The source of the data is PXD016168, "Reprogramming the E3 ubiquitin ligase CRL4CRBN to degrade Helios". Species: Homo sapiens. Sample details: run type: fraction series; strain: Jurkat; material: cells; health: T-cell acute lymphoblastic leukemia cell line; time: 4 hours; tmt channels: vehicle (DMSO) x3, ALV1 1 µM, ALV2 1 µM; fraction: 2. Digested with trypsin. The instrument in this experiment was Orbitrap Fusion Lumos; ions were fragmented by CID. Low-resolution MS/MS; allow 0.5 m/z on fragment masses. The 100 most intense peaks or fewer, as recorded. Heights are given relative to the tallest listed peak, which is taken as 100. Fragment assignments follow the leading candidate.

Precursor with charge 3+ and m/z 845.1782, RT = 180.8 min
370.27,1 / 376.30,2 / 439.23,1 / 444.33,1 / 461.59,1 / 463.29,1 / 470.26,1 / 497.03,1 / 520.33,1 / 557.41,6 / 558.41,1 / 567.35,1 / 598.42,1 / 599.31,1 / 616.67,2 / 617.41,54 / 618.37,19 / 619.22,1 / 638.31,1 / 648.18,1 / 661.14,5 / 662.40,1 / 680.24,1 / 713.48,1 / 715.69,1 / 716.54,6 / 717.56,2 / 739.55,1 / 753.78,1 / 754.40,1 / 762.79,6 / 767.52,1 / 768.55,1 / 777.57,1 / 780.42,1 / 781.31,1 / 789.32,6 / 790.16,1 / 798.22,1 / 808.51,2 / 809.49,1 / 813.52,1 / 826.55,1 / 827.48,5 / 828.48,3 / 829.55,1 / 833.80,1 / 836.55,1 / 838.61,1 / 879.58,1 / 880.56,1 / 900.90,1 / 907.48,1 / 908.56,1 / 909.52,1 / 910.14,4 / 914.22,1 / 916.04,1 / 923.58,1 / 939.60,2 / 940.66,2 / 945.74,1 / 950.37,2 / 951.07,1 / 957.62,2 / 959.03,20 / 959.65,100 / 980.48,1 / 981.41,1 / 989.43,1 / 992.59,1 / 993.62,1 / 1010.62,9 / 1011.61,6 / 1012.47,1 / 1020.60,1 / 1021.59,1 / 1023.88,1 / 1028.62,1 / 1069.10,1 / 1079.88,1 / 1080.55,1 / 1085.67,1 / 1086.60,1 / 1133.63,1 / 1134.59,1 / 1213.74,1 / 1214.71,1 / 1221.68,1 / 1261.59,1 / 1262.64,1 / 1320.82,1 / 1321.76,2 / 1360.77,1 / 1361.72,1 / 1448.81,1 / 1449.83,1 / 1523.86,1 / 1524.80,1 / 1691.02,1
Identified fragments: 617.41 y4+, 716.54 y5+ +V, 762.79 y12++, 557.41 b3+ +[+229.1629]-TII, 1010.62 b8+, 661.14 b11++ +PNV, 959.03 b16++, 827.48 y6-NH3+, 558.41 b3+ isotope, 618.37 y4+ isotope, 717.56 y5+ isotope, 828.48 y6-NH3+ isotope, 1011.61 b8+ isotope
Sequences that fit:
1. [+229.1629]-TIIPLATAPNVQQIQVPGSK[+229.1629] | confident
PTMs: a TMT 6/10/11-plex tag on the N-terminus and a TMT 6/10/11-plex tag on K20 | Chemical formula: C109[13C]8H199N27[15N]2O32 | Calculated monoisotopic mass: 2532.5045 Da | Source protein: Protein lin-54 homolog (LIN54, Q6MZP7) | Taxon: Homo sapiens | Precursor neutral mass: 2532.513 Da | Order taken from the database: T1-I3, P4-A8, P9-V11, Q12-Q15, P17-K20